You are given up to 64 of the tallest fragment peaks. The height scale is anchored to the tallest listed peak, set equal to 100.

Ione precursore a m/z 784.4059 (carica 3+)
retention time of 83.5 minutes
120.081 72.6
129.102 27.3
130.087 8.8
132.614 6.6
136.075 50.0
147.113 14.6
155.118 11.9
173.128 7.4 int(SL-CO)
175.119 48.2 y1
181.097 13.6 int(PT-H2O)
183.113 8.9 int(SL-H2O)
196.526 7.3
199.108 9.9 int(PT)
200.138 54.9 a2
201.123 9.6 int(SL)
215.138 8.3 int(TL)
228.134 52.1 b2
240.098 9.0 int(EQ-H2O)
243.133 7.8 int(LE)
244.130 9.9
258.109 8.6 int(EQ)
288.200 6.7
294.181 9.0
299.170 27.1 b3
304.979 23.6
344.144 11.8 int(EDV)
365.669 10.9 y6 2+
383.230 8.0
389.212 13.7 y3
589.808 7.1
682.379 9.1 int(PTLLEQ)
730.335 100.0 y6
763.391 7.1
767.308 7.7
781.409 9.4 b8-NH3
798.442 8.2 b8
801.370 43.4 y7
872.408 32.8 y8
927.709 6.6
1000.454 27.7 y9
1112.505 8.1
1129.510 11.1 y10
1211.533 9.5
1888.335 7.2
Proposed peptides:
1) NLAADSLLPTLLEQAAPEDVDR 0.90
Mods: none; Molecular formula: C101H167N27O37; Monoisotopic mass: 2350.2016 Da; Precursor error: -2.4 ppm; Intensity explained: 64%; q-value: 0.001; Measured neutral mass: 2350.196 Da; Residues whose order the peaks leave open: N1-L2, A4-L8, P9-L12, P17-D19, V20-D21

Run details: The sample was prepared from Mus musculus. Sample conditions: material: male germ cells; time: round spermatids; fraction: fraction 1. Digestion was done with trypsin. The instrument was Q Exactive HF, and the fragmentation method was HCD.